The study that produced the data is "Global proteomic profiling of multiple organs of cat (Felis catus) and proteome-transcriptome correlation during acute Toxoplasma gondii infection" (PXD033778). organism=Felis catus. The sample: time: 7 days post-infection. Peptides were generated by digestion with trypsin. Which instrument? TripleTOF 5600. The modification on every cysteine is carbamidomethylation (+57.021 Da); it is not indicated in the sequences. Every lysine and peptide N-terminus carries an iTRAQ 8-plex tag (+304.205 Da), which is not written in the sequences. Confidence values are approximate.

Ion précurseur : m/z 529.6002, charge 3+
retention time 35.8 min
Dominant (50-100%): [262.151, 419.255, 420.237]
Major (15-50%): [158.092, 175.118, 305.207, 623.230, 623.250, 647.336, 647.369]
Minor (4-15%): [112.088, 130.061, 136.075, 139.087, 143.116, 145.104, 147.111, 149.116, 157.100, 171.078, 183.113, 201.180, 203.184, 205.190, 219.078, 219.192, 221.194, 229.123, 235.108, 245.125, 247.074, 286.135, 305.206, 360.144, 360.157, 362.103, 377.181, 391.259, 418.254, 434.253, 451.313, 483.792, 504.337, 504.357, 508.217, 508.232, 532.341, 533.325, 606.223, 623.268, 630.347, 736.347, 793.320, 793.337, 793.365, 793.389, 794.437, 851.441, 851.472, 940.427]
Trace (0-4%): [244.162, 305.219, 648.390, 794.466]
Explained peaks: 419.255 (b1), 262.151 (y2), 647.369 (b3), 623.250 (y5), 175.118 (y1), 158.092 (y1-NH3), 532.341 (b2), 508.217 (y4), 793.337 (y7), 245.125 (y2-NH3), 940.427 (y8), 391.259 (a1), 219.078 (int(DM-CO)), 377.181 (y3), 247.074 (int(DM)), 630.347 (b3-NH3), 504.337 (a2), 851.441 (b5), 606.223 (y5-NH3), 794.437 (b4), 362.103 (int(DMD)), 360.157 (y3-NH3), 112.088 (immonium R-NH3)
Top candidate: NLDFGIDMDSR (firm, 99%)
Modified residues: only the fixed ones; Molecular formula: C60[13C]7H107N18[15N]O23S; Explained intensity: 56%; Source protein: ABC transporter domain-containing protein (ABCF1, A0ABI7ZVV5); Species: Felis catus; Neutral mass: 1585.779 Da